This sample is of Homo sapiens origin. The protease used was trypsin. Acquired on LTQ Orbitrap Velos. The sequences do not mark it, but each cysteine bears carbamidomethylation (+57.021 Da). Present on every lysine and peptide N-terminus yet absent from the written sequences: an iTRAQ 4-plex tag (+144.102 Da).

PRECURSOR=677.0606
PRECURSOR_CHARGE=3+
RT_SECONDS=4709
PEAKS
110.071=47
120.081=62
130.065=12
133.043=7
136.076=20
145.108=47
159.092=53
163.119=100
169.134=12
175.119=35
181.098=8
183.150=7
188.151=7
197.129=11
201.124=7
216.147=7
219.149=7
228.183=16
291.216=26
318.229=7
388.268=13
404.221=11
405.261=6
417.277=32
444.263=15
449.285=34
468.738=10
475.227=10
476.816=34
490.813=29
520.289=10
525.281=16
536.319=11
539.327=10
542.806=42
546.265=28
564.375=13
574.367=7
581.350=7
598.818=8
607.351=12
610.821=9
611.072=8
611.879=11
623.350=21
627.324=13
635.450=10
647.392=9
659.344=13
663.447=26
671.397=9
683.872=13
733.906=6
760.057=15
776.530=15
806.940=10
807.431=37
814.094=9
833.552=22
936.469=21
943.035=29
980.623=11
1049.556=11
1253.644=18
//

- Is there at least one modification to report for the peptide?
  No, none.

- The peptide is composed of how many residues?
  13 residues.

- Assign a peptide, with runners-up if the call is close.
    KFVIGFIEEACKR (99%)

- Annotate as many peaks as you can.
  175.119 (y1), 607.351 (y3), 807.431 (y5), 404.221 (y5^2+), 936.469 (y6), 468.738 (y6^2+), 1049.556 (y7), 525.281 (y7^2+), 598.818 (y8^2+), 1253.644 (y9), 627.324 (y9^2+), 683.872 (y10^2+), 806.940 (y12^2+), 564.375 (b2), 663.447 (b3), 776.530 (b4), 833.552 (b5), 417.277 (b5^2+), 980.623 (b6), 490.813 (b6^2+), 611.879 (b8^2+), 635.450 (a3), 120.081 (imm(F)), 133.043 (imm(C(cam))), 145.108 (tag ion)

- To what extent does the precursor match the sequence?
  The computed m/z is 677.0591; the error is therefore +2.2 ppm.